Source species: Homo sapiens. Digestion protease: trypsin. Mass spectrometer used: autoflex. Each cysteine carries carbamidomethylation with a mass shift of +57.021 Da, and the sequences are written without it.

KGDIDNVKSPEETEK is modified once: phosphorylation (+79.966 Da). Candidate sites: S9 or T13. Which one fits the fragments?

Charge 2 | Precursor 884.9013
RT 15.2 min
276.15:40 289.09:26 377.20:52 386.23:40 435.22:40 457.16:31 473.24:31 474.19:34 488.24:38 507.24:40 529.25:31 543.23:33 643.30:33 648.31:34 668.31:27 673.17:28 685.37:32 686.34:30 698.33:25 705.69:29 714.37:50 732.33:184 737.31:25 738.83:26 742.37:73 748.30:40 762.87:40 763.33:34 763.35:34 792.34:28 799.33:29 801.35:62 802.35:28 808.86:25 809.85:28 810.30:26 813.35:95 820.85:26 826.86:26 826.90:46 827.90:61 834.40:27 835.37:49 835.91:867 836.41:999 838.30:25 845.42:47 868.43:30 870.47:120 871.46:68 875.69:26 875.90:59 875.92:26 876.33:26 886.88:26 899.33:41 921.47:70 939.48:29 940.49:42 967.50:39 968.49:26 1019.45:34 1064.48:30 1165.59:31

S9 carries the modification: KGDIDNVKS(+79.97)PEETEK. The ion evidence from y3 at 377.20 and y6 at 732.33 matches a modified S9 and not a modification on T13.

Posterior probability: 99%
Interpreted peaks: 836.41 precursor-H3PO4++ isotope; 835.91 precursor-H3PO4++; 732.33 y6; 870.47 b8; 742.37 b7; 801.35 y7-H3PO4; 875.90 precursor-H2O++; 377.20 y3; 714.37 a7; 899.33 y7; 276.15 y2; 762.87 b14-H3PO4++; 488.24 y4-H2O; 1019.45 b9-H2O; 643.30 b6; 529.25 b5; 1165.59 b11-H3PO4; 939.48 b9-H3PO4; 792.34 y13++; 820.85 y14++; 698.33 b13-H3PO4++